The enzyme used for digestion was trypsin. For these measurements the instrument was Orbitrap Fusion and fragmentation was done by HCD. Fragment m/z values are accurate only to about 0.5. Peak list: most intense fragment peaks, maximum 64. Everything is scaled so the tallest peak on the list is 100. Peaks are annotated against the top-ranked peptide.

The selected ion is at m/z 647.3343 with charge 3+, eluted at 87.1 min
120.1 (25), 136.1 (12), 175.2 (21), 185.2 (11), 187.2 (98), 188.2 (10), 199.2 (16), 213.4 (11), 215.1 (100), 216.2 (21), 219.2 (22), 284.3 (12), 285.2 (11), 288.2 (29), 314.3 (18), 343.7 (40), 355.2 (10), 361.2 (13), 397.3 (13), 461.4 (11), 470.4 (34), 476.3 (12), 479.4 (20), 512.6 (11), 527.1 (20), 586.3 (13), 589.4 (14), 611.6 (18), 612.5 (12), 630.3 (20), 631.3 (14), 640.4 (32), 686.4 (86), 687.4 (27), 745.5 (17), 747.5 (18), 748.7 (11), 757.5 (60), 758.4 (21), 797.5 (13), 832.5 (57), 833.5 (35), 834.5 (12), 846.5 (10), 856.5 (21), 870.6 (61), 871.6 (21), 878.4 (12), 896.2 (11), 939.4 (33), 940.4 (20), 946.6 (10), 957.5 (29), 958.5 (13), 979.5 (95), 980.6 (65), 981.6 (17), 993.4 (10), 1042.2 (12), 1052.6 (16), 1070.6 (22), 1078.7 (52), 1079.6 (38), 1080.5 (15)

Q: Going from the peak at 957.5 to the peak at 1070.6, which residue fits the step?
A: For a gap of 113.1, the match is leucine or isoleucine (L/I), with residue mass 113.1.

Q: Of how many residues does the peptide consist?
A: The peptide is 17 residues long.

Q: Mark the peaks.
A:
- y1, 175.2
- y3, 361.2
- y4, 476.3
- y5, 589.4
- y6, 686.4
- y6++, 343.7
- y7, 757.5
- y8, 870.6
- b5, 640.4
- b7, 856.5
- b8, 957.5
- b8++, 479.4
- b9, 1070.6
- b8-H2O++, 470.4
- b9-H2O, 1052.6
- Imm-F, 120.1
- y6 M+1, 687.4
- y7 M+1, 758.4
- y8 M+1, 871.6
- b8 M+1, 958.5

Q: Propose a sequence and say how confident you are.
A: HFQNLSETLIAPLDADR [secure]

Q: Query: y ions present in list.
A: y1, y3, y4, y5, y6, y7 and y8.

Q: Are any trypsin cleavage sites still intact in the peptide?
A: None.

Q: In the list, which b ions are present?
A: b5, b7, b8 and b9.

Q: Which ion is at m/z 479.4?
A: The ion at m/z 479.4 is b8++, corresponding to the first 8 residues (HFQNLSET), charge 2+.